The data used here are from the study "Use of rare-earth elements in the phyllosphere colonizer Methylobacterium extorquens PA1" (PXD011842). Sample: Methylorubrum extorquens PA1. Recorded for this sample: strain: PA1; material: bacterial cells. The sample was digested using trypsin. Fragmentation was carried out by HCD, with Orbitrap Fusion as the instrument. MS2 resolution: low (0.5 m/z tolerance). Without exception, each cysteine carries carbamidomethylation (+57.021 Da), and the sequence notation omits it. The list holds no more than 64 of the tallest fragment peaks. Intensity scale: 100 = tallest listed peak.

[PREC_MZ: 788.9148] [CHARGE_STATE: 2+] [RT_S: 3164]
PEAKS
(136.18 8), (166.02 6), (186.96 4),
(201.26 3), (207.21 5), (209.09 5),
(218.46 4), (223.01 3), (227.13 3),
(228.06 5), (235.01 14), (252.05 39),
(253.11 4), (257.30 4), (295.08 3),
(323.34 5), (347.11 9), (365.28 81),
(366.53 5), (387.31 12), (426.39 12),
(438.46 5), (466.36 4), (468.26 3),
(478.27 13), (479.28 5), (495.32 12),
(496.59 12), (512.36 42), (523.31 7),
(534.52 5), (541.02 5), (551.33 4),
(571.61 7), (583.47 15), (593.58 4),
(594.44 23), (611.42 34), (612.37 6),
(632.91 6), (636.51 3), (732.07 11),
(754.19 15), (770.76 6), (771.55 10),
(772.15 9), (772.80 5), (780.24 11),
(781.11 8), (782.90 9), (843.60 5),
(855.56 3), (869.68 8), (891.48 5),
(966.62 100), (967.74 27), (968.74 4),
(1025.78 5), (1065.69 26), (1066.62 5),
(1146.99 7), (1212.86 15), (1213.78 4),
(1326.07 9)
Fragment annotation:
387.31  y3 +PDR
869.68  y8
966.62  y9 +P
1065.69  y10 +V
1212.86  y11 +F
732.07  y13^2+ +HL
252.05  b2 +NH
365.28  b3 +L
512.36  b4 +F
611.42  b5 +V
426.39  y8-H2O^2+
495.32  b4-NH3
594.44  b5-NH3
583.47  a5
780.24  p-H2O^2+
612.37  b5 isotope
967.74  y9 isotope
1066.62  y10 isotope
1213.78  y11 isotope
Peptide matches: {"NHLFVPGPTNIPDR": 0.99}
Modifications: none
Theoretical neutral mass: 1575.8158 Da
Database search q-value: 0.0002
Protein: Serine--glyoxylate aminotransferase (KEC54_10185, A0AAX3WMZ9)
Observed mass: 1575.815 Da
Order not shown by the fragments: G7-I11, P12-R14